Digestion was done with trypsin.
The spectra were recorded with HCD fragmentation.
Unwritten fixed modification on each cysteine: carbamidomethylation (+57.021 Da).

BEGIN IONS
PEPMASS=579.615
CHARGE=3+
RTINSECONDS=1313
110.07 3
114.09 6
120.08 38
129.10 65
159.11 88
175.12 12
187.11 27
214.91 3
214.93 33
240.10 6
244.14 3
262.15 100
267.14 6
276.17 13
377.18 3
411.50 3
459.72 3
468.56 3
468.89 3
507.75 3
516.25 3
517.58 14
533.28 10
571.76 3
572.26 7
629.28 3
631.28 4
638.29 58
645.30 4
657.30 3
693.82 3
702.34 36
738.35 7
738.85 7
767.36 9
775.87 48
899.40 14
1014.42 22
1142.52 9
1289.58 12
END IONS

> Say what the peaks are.
262.15: y2, 159.11: a2, 638.29: y11(2+), 775.87: y13(2+), 120.08: F immonium, 702.34: y12(2+), 187.11: b2, 517.58: y13(3+), 276.17: int FK, 175.12: y1, 533.28: y4, 767.36: y13-NH3(2+), 1142.52: y10-H2O, 738.85: b13(2+) iso1, 572.26: y10-NH3(2+), 738.35: b13(2+), 267.14: y4(2+), 631.28: y5-NH3, 459.72: y8(2+), 629.28: y11-H2O(2+), 468.89: y12(3+) iso1, 468.56: y12(3+), 693.82: y12-NH3(2+), 244.14: y2-H2O, 377.18: y3, 516.25: y4-NH3

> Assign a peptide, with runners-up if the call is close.
SVFKDNQGNVDRDSR [0.99]